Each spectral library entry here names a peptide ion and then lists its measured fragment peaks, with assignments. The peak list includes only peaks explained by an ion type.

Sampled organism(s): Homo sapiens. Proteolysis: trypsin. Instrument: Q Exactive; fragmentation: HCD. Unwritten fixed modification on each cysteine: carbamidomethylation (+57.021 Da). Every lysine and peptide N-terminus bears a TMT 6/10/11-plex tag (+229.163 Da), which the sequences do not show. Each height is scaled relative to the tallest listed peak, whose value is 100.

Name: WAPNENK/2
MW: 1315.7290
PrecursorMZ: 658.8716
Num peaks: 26
212.103 1 int. PN
230.170 100 cleaved tag
341.146 1 int. PNE
376.275 12 y1
388.255 19 a1
415.731 2 y5(2+)
416.250 45 b1
455.188 2 int. PNEN
459.292 11 a2
473.292 3 y2-NH3
487.287 36 b2
490.319 16 y2
601.353 1 y3-H2O
619.362 7 y3
650.360 3 parent-NH3(2+)
698.379 1 b4
716.376 2 y4-NH3
733.405 7 y4
799.429 2 a5
813.430 6 y5-NH3
827.426 4 b5
830.457 58 y5
883.484 1 y6-H2O
884.471 2 y6-NH3
901.494 22 y6
941.468 2 b6
Estimated probability: 0.99